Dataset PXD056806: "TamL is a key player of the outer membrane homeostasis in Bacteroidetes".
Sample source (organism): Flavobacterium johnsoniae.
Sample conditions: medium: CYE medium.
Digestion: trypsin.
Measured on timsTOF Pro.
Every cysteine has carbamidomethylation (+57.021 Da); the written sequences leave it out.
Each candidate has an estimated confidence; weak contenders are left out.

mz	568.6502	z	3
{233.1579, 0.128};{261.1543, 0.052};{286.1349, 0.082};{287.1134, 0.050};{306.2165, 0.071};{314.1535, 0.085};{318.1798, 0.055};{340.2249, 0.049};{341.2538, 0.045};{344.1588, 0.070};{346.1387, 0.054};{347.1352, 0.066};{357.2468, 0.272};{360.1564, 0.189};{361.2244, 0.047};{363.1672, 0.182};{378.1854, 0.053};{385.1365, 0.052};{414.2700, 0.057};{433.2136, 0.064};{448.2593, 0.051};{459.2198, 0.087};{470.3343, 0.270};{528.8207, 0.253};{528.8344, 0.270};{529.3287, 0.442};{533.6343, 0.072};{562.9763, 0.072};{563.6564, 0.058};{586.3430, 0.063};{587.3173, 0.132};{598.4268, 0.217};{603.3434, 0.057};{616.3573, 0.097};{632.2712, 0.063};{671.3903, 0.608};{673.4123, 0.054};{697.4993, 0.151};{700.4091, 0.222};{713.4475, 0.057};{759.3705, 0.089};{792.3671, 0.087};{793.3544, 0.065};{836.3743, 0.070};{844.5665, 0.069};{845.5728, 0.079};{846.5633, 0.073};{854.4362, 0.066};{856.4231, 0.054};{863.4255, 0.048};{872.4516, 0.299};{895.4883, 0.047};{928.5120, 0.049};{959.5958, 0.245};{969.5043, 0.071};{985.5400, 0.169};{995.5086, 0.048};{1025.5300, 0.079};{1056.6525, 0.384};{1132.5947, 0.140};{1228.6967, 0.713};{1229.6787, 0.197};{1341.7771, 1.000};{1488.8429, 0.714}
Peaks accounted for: {"int FLG": 318.1798, "y3-NH3": 340.2249, "int VKI": 341.2538, "b3-NH3": 346.1387, "y3": 357.2468, "int PDF": 360.1564, "b3": 363.1672, "int GDPD": 385.1365, "y7-NH3++": 414.2700, "b4-NH3": 459.2198, "y4": 470.3343, "y9++": 528.8207, "p-NH3+++": 562.9763, "y10++": 586.3430, "int PDFVK": 587.3173, "y5": 598.4268, "y12++": 671.3903, "y6": 697.4993, "y7": 844.5665, "y8": 959.5958, "y9": 1056.6525, "y11": 1228.6967, "y12": 1341.7771, "y13": 1488.8429}
Top candidate: SQFLGDPDFVKIPIK, probability 99%
Modifications: none; Chemical formula: C81H126N18O22; Calculated monoisotopic mass: 1702.9294 Da; Mass error: -0.4 ppm; Matched intensity: 60%; Cleavages seen: 11 of 14; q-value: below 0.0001; Protein match: Glutathione hydrolase proenzyme (SAMN05444388_11428, A0A1M5UKB5); Observed mass: 1702.929 Da; Order not shown by the fragments: S1-Q2, P13-K15